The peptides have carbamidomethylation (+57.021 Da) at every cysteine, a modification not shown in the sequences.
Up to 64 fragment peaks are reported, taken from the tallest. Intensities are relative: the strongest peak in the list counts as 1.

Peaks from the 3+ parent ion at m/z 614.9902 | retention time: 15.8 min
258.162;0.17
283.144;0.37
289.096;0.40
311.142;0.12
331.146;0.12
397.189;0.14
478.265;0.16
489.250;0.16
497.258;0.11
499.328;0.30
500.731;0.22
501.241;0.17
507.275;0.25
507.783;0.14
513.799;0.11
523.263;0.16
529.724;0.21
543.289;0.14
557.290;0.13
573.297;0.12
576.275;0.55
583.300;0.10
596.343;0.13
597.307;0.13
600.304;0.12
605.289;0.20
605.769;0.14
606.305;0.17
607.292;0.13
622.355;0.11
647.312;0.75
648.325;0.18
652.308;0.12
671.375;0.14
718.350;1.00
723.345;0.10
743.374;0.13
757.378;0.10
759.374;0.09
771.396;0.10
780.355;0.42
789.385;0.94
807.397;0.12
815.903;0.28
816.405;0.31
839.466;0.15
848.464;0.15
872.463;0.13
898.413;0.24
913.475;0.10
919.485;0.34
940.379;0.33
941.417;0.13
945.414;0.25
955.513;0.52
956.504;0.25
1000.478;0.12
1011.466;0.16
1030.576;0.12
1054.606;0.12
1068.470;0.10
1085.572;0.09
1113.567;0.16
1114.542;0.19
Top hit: VLIEKEDQVAAASNAER (99%)
Calculated mass: 1841.9483 Da
Precursor mass error: +0.3 ppm
Matched intensity: 36%
Backbone bonds with an ion: 9 of 16
Order not shown by the fragments: E4-Q8, N14-R17
Labelled peaks:
489.250,y4
576.275,y5
647.312,y6
718.350,y7
789.385,y8
759.374,y14²⁺
815.903,y15²⁺
872.463,y16²⁺
955.513,b8
478.265,b8²⁺
807.397,y15-NH3²⁺
816.405,y15²⁺ M+1

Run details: Sampled organism(s): Myxococcus xanthus DK 1622. Cells grown exponentially in 1% CTT broth; whole-cell SLS lysis, trypsin digest and DIA, or biotin labelling, streptavidin pull-down and on-bead digest with DDA; nanoLC C18, Orbitrap Exploris 480, HCD. The sample: strain: DK1622 background; material: cells. Peptides were generated by digestion with trypsin. Instrument: Orbitrap Exploris 480, HCD.